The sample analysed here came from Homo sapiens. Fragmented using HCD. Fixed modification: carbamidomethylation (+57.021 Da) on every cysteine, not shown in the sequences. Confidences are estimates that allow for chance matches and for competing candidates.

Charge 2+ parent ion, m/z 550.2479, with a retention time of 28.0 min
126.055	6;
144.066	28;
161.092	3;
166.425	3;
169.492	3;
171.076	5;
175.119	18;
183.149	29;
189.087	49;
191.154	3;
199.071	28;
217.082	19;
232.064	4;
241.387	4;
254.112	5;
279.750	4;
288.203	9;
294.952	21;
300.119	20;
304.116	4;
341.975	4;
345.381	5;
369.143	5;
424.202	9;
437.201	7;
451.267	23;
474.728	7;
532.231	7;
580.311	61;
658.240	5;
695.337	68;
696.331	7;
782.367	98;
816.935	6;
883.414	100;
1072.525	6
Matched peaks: 175.119 = y1+ +R, 288.203 = y2+ +L, 451.267 = y3+ +Y, 580.311 = y4+ +E, 695.337 = y5+ +D, 782.367 = y6+ +S, 883.414 = y7+ +T, 217.082 = b2+ +DT, 199.071 = b2-H2O+, 300.119 = b3-H2O+, 189.087 = a2+, 304.116 = internal TSD
Suggested sequence: DTTSDEYLR
Confidence: very high
Modifications: none
Calculated mass: 1098.4829 Da
Error: -1.5 ppm
Intensity explained: 73%
Protein: P2Y purinoceptor 1 (P2RY1, P47900)
Residues: 204-212
Organism: Homo sapiens
Observed mass: 1098.481 Da